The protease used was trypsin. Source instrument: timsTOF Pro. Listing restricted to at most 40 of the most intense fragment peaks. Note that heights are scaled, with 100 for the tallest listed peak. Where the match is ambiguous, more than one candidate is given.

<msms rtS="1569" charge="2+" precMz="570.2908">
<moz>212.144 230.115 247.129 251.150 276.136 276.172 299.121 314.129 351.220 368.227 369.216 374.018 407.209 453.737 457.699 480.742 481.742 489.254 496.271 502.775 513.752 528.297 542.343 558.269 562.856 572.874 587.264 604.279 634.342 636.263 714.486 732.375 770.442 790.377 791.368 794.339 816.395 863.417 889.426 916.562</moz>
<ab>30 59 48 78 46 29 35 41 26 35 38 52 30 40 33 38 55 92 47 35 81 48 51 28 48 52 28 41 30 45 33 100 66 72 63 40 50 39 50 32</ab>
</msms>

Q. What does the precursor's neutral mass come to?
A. 1138.567 Da, where the mass equals 2 times (m/z − 1.00728).

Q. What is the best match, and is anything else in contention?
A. LHVWDWQR (confidence 0.98)

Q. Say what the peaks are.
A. 489.254 -> y3, 513.752 -> y7^2+, 251.150 -> b2, 790.377 -> y5, 889.426 -> y6, 604.279 -> y4, 587.264 -> y4-17

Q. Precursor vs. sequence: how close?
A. The calculated m/z equals 570.2909; accordingly, the error equals -0.1 ppm.

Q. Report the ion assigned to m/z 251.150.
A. The peak at m/z 251.150 is assigned to b2, which represents the first 2 residues (LH), charge 1+.

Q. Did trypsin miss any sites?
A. The peptide contains none.

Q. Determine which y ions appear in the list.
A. y3, y4, y5, y6 and y7.